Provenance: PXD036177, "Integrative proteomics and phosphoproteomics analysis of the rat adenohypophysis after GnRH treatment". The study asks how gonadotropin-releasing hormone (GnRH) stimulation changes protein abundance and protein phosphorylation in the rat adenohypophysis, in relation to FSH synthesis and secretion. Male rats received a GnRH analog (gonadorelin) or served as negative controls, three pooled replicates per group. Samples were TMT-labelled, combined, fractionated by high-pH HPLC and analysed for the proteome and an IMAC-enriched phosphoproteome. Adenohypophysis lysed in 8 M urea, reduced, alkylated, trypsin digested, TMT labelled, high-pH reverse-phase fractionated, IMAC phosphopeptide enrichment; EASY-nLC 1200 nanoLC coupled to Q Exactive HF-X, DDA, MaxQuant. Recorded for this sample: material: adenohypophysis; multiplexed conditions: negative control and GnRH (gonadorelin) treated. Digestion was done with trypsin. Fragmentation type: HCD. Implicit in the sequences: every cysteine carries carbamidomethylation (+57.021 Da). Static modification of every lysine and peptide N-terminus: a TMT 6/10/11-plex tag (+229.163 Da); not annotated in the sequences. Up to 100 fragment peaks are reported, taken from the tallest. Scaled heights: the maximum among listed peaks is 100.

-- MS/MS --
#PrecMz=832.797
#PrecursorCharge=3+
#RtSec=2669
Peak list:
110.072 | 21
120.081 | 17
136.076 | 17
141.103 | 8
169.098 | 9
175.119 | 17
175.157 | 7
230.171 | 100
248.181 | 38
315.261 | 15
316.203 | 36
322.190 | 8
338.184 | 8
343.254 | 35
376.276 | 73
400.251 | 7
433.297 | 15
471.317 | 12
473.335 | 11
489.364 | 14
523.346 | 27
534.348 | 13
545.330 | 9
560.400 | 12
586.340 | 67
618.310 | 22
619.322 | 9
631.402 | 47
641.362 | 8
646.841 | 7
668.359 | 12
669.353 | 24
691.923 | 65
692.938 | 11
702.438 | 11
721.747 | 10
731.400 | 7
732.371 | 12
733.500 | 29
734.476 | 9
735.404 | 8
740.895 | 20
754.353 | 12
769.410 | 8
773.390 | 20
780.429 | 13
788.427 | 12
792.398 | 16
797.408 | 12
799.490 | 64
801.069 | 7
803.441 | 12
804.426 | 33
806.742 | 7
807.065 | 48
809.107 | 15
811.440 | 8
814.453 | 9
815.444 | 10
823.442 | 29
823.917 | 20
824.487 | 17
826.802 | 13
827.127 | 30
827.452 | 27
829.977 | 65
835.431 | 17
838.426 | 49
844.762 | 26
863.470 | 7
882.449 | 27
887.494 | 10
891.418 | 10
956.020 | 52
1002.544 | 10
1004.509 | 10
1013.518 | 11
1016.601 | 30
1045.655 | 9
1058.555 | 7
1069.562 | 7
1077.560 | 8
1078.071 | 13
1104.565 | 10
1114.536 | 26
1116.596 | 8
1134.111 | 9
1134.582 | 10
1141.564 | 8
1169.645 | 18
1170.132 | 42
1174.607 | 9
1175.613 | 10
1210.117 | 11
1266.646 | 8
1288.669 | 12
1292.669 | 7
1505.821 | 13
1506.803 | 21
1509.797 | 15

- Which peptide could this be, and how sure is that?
  LQDHDFEPLRPGEPIFK (99%)

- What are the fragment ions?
  230.171 is cleaved tag; 376.276 is y(1); 586.340 is b(3); 691.923 is y(10)++; 829.977 is y(12)++; 956.020 is y(14)++; 838.426 is b(5); 343.254 is b(1); 1016.601 is y(7); 523.346 is y(2); 882.449 is b(13)++; 1114.536 is b(7); 110.072 is Imm-H; 740.895 is b(10)++; 120.081 is Imm-F; 315.261 is a(1); 1078.071 is y(16)++ isotope; 471.317 is b(2); 732.371 is b(10)-NH3++; 887.494 is y(13)++; 1077.560 is y(16)++

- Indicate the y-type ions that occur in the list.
  y1, y2, y7, y10, y12, y13, y14 and y16.